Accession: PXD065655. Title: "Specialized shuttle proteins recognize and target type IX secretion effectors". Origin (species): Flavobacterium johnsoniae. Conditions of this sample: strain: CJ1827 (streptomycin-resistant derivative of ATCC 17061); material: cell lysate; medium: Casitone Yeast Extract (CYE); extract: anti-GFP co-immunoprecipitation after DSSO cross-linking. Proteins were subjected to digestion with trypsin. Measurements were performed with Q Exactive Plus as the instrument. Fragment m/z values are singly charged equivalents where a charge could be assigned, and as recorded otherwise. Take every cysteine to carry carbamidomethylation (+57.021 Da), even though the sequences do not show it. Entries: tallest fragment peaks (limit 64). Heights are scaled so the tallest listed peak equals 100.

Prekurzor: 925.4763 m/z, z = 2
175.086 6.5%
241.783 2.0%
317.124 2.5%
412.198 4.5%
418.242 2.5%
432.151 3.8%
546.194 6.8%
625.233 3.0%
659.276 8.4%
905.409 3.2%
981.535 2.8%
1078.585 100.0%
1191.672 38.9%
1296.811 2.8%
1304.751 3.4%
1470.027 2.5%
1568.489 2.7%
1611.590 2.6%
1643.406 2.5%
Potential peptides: {"DNW[+15.9949]NILPSLSYIGVSR": 0.40, "none of these": 0.60}
Precursor neutral mass: 1848.938 Da
Assigned peaks: 317.124 int NW[+15.9949], 418.242 y4, 432.151 b3, 546.194 b4, 659.276 b5, 981.535 y9, 1078.585 y10, 1191.672 y11, 1304.751 y12